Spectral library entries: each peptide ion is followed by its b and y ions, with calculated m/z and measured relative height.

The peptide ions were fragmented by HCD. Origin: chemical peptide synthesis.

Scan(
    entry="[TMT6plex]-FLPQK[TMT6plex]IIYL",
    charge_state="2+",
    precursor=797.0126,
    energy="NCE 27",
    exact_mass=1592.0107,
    msms={295.165: (20, "y2"), 377.239: (150, "b1"), 490.323: (350, "b2"), 536.850: (80, "b5(2+)"), 552.355: (10, "y7(2+)"), 593.392: (330, "b6(2+)"), 608.897: (10, "y8(2+)"), 649.934: (999, "b7(2+)"), 715.434: (20, "b4"), 731.465: (569, "b8(2+)"), 878.591: (10, "y5"), 1103.703: (210, "y7"), 1216.787: (40, "y8")}
)

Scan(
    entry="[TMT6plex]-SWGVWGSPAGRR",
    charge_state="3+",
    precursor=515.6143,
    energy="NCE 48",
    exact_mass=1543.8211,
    msms={175.119: (649, "y1"), 278.669: (170, "y5(2+)"), 317.202: (450, "b1"), 322.185: (40, "y6(2+)"), 331.220: (30, "y2"), 350.696: (20, "y7(2+)"), 388.242: (40, "y3"), 443.736: (30, "y8(2+)"), 459.279: (50, "y4"), 503.282: (300, "b2"), 556.331: (80, "y5"), 560.303: (999, "b3"), 643.363: (20, "y6"), 659.371: (250, "b4"), 700.385: (40, "y7"), 845.451: (20, "b5"), 886.464: (20, "y8"), 902.472: (20, "b6")}
)

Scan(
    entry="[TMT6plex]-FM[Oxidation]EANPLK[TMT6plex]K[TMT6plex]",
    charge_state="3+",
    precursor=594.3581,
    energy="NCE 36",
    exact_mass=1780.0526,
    msms={367.270: (90, "y2(2+)"), 376.276: (529, "y1"), 377.239: (360, "b1"), 423.812: (30, "y3(2+)"), 472.339: (999, "y4(2+)"), 524.274: (60, "b2"), 529.360: (230, "y5(2+)"), 564.879: (410, "y6(2+)"), 629.400: (220, "y7(2+)"), 653.317: (120, "b3"), 702.918: (110, "y8(2+)"), 703.399: (160, "b8(2+)"), 724.354: (60, "b4"), 733.534: (280, "y2"), 838.397: (210, "b5"), 846.618: (70, "y3"), 943.670: (310, "y4"), 1048.533: (20, "b7"), 1057.713: (70, "y5"), 1128.750: (30, "y6"), 1257.793: (10, "y7"), 1404.828: (170, "y8")}
)

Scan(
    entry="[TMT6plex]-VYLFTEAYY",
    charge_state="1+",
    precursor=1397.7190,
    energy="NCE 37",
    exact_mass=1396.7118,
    msms={329.239: (689, "b1"), 345.145: (10, "y2"), 492.302: (999, "b2"), 605.386: (709, "b3"), 752.454: (340, "b4"), 853.502: (210, "b5"), 982.545: (280, "b6"), 1053.582: (80, "b7")}
)

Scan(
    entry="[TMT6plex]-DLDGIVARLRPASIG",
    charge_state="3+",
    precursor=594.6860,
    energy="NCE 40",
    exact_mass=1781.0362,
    msms={189.123: (110, "y2"), 276.155: (20, "y3"), 345.197: (190, "b1"), 435.269: (20, "y8(2+)"), 444.245: (100, "y5"), 458.281: (120, "b2"), 470.788: (30, "y9(2+)"), 520.322: (40, "y10(2+)"), 535.314: (90, "b8(2+)"), 573.308: (579, "b3"), 576.864: (30, "y11(2+)"), 591.856: (30, "b9(2+)"), 600.346: (70, "y6"), 605.375: (999, "y12(2+)"), 630.330: (679, "b4"), 662.888: (40, "y13(2+)"), 669.906: (30, "b10(2+)"), 713.430: (160, "y7"), 718.433: (30, "b11(2+)"), 719.430: (300, "y14(2+)"), 743.414: (400, "b5"), 842.482: (60, "b6"), 913.519: (20, "b7")}
)

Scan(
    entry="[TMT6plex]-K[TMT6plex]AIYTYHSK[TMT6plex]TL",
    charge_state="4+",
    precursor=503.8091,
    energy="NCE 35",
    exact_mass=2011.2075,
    msms={233.150: (20, "y2"), 294.218: (40, "b1(2+)"), 329.736: (50, "b2(2+)"), 386.278: (150, "b3(2+)"), 407.753: (190, "y5(2+)"), 445.932: (140, "b7(3+)"), 467.810: (300, "b4(2+)"), 474.943: (180, "b8(3+)"), 489.285: (30, "y6(2+)"), 518.334: (999, "b5(2+)"), 539.808: (10, "y7(2+)"), 590.407: (200, "y3"), 594.029: (20, "b9(3+)"), 599.865: (779, "b6(2+)"), 621.340: (10, "y8(2+)"), 668.395: (20, "b7(2+)"), 677.440: (589, "y4"), 814.498: (90, "y5"), 934.613: (10, "b4"), 977.562: (10, "y6"), 1035.660: (20, "b5")}
)

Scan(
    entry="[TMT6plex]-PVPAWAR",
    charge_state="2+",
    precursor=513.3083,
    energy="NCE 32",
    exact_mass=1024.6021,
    msms={175.119: (999, "y1"), 246.156: (60, "y2"), 327.223: (20, "b1"), 426.291: (619, "b2"), 432.235: (20, "y3"), 503.272: (20, "y4"), 523.344: (10, "b3"), 594.381: (410, "b4"), 600.325: (370, "y5"), 699.394: (50, "y6"), 780.461: (230, "b5"), 851.498: (190, "b6")}
)

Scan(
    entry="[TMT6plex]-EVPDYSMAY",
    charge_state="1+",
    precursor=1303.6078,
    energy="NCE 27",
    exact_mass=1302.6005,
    msms={359.213: (310, "b1"), 458.281: (999, "b2"), 555.334: (40, "b3"), 634.254: (10, "y5"), 670.361: (719, "b4"), 833.424: (320, "b5"), 846.334: (310, "y7"), 920.456: (360, "b6"), 945.402: (100, "y8"), 1051.497: (440, "b7"), 1122.534: (539, "b8")}
)

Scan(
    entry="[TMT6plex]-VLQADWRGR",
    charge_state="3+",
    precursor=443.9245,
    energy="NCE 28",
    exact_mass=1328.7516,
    msms={232.140: (10, "y2"), 287.664: (999, "y4(2+)"), 329.239: (30, "b1"), 442.323: (40, "b2"), 501.267: (10, "y8(2+)"), 570.381: (20, "b3"), 756.445: (220, "b5")}
)

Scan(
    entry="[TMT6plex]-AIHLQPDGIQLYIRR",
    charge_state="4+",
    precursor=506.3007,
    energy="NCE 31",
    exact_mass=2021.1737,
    msms={175.119: (70, "y1"), 276.179: (350, "b3(2+)"), 301.207: (30, "b1"), 332.721: (130, "b4(2+)"), 396.750: (300, "b5(2+)"), 410.903: (80, "y10(3+)"), 414.291: (190, "b2"), 424.759: (30, "y6(2+)"), 444.304: (10, "y3"), 502.790: (40, "b7(2+)"), 509.811: (320, "y8(2+)"), 531.301: (50, "b8(2+)"), 536.970: (10, "y13(3+)"), 551.350: (350, "b3"), 567.325: (80, "y9(2+)"), 587.843: (30, "b9(2+)"), 615.851: (999, "y10(2+)"), 651.872: (20, "b10(2+)"), 664.434: (130, "b4"), 679.881: (140, "y11(2+)"), 720.452: (10, "y5"), 736.423: (70, "y12(2+)"), 792.493: (40, "b5")}
)

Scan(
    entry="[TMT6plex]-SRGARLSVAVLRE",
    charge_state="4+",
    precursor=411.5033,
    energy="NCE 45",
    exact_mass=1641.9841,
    msms={148.060: (152, "y1"), 237.155: (169, "b2(2+)"), 253.159: (999, "b5(3+)"), 265.666: (85, "b3(2+)"), 290.854: (152, "b6(3+)"), 294.179: (68, "y5(2+)"), 301.185: (203, "b4(2+)"), 304.162: (288, "y2"), 317.202: (119, "b1"), 319.865: (288, "b7(3+)"), 348.217: (34, "y9(3+)"), 352.887: (254, "b8(3+)"), 376.566: (423, "b9(3+)"), 379.235: (356, "b5(2+)"), 409.589: (85, "b10(3+)"), 417.246: (999, "y3"), 435.777: (152, "b6(2+)"), 447.284: (68, "b11(3+)"), 479.293: (186, "b7(2+)"), 516.314: (762, "y4"), 521.822: (152, "y9(2+)"), 528.827: (457, "b8(2+)"), 530.325: (51, "b3"), 564.346: (610, "b9(2+)"), 585.851: (85, "y11(2+)"), 587.351: (863, "y5"), 601.362: (169, "b4"), 613.880: (102, "b10(2+)"), 686.420: (135, "y6"), 757.463: (85, "b5"), 773.452: (102, "y7"), 886.536: (51, "y8")}
)

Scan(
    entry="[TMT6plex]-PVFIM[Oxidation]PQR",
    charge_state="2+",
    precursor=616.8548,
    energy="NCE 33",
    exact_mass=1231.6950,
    msms={175.119: (999, "y1"), 303.178: (31, "y2"), 327.223: (51, "b1"), 400.230: (330, "y3"), 426.291: (679, "b2"), 547.266: (51, "y4"), 573.360: (896, "b3"), 660.350: (82, "y5"), 686.444: (876, "b4"), 807.418: (93, "y6"), 833.479: (391, "b5"), 906.487: (41, "y7"), 1058.591: (82, "b7")}
)